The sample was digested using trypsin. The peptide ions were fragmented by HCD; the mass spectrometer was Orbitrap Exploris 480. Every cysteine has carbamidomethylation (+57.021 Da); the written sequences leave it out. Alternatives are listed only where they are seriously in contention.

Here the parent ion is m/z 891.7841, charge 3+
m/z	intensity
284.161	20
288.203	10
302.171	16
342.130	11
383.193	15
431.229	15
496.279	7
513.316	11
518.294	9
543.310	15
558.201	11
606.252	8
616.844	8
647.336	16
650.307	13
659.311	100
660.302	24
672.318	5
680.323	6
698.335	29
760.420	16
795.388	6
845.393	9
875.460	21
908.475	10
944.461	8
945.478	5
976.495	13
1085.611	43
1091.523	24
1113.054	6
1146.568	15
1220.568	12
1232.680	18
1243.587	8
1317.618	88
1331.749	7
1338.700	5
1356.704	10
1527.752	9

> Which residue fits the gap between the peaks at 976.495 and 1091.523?
Gap 115.028: aspartate (D), residue mass 115.027.

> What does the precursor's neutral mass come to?
2672.330 Da = 3 × (m/z − 1.00728).

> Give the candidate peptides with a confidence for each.
SITFPLGDISDPLPEDTDIETELR
How sure: 90%
Not ruled out: none

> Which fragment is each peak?
288.203	y(2) +LR
518.294	y(4) +TE
647.336	y(5) +E
760.420	y(6) +I
976.495	y(8) +TD
1091.523	y(9) +D
1220.568	y(10) +E
1317.618	y(11) +P
659.311	y(11)++
1527.752	y(13) +PL
1113.054	y(20)++
302.171	b(3) +SIT
1146.568	b(11)
1356.704	b(13) +PL
650.307	y(11)-H2O++
284.161	b(3)-H2O
431.229	b(4)-H2O
1338.700	b(13)-H2O
342.130	PED internal
383.193	PLGD internal
496.279	PLGDI internal
558.201	PEDTD internal

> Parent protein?
Lipoprotein (MXAN_6367, Q1CYN2), residues 56 to 79.

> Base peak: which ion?
m/z 659.311 = y(11)++; the last 11 residues (PEDTDIETELR), charge 2+.